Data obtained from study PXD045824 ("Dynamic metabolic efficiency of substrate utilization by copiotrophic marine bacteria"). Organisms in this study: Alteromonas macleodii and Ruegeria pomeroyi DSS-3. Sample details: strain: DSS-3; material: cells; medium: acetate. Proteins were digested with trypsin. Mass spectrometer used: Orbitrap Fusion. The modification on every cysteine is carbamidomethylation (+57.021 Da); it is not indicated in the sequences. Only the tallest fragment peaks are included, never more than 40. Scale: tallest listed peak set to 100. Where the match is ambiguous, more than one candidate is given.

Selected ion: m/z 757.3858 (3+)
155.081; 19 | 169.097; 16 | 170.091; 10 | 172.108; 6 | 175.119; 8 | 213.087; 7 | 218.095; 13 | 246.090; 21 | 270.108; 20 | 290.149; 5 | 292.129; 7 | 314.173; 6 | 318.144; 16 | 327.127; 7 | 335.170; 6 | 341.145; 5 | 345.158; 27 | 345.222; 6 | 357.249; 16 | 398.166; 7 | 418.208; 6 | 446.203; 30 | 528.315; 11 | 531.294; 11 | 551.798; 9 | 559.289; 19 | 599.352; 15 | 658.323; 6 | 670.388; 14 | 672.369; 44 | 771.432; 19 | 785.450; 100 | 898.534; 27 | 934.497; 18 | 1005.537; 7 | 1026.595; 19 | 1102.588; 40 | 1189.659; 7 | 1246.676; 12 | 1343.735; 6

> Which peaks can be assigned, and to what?
357.249: y3, 528.315: y5, 599.352: y6, 670.388: y7, 771.432: y8, 934.497: y9, 1005.537: y10, 1102.588: y11, 551.798: y11²⁺, 246.090: b2, 345.158: b3, 658.323: b6, 218.095: a2, 270.108: internal GPD, 314.173: internal VVD, 327.127: internal GPDG, 341.145: internal PDGA

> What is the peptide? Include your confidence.
NMVVDVLGPDGAPAYTAAGNPIK
Est. probability: 99%

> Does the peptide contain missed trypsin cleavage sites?
Missed sites: 0.

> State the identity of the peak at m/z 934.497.
That peak, m/z 934.497, is y9: the last 9 residues (YTAAGNPIK), charge 1+.